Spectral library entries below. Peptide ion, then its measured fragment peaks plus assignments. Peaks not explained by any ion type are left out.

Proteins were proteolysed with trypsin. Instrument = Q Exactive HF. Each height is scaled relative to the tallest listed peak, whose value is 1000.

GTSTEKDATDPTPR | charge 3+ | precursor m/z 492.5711
BEGIN PEAKS
470.272:1000 = y4
272.172:243 = y2
452.260:208 = y4-H2O
240.134:161 = int(EK-H2O)
131.081:155 = a2
255.145:153 = y2-NH3
175.119:143 = y1
159.076:112 = b2
872.413:99 = y8
141.066:81 = b2-H2O
171.076:73 = int(TS-H2O)
757.380:69 = y7
373.220:68 = y3
171.113:67 = int(PT-CO)
199.108:62 = int(PT)
235.640:56 = y4 2+
189.088:50 = int(TS)
185.092:42 = int(DP-CO)
258.144:39 = int(EK)
213.086:38 = int(DP)
158.092:37 = y1-NH3
161.093:37 = int(TS-CO)
585.302:37 = y5
187.071:37 = int(DA)
END PEAKS
Conf.: 99%

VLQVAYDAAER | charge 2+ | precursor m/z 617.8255
BEGIN PEAKS
136.076:1000 = Imm-Y
795.362:656 = y7
175.119:559 = y1
446.236:510 = y4
185.165:413 = a2
894.428:359 = y8
724.324:309 = y6
341.221:281 = b3
561.261:214 = y5
213.160:197 = b2
1022.484:176 = y9
242.150:166 = int(LQ)
350.134:124 = int(AYD)
1005.456:115 = y9-NH3
END PEAKS
Conf.: 99%

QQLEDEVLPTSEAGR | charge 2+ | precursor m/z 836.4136
BEGIN PEAKS
717.353:1000 = y7
830.434:473 = y8
239.113:340 = b2-H2O
240.097:285 = b2-NH3
929.507:264 = y9
353.181:251 = b3-NH3
1415.688:231 = y13
1173.573:207 = y11
175.119:197 = y1
1058.548:187 = y10
303.177:180 = y3
257.125:169 = b2
129.066:163 = int(AG)
243.134:134 = int(LE)
358.161:123 = int(LED)
597.256:119 = b5-NH3
352.196:109 = b3-H2O
199.108:105 = int(PT)
700.325:94 = y7-NH3
171.113:92 = int(PT-CO)
482.229:90 = b4-NH3
699.347:83 = y7-H2O
END PEAKS
Conf.: 99%

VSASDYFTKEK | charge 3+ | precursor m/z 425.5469
BEGIN PEAKS
129.102:1000 = y1-H2O
136.076:451 = Imm-Y
120.081:379 = Imm-F
147.113:173 = y1
130.087:144 = y1-NH3
240.134:116 = b3-H2O
505.298:109 = y4
258.144:96 = b3
159.113:74 = a2
230.150:66 = a3
404.249:61 = y3
169.097:51 = b2-H2O
366.130:51 = int(SDY)
815.427:51 = y6
276.157:50 = y2
END PEAKS
Conf.: 99%

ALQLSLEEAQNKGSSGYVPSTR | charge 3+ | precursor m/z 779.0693
BEGIN PEAKS
460.252:1000 = y4
1010.490:795 = y10
157.133:651 = a2
313.186:515 = b3
185.128:385 = b2
136.076:289 = Imm-Y
173.128:240 = int(LS-CO)
866.432:234 = y8
242.150:233 = int(LQ)
175.118:224 = y1
197.128:219 = int(VP)
201.124:206 = int(LS)
953.459:202 = y9
443.223:192 = y4-NH3
559.321:156 = y5
1252.613:152 = y12
1138.597:149 = y11
214.155:144 = int(LQ-CO)
955.473:133 = y18 2+
243.136:115 = int(LE)
169.133:104 = int(VP-CO)
259.092:103 = int(EE)
1451.735:101 = y14
372.178:98 = int(LEE)
185.092:96 = int(PS)
END PEAKS
Conf.: 99%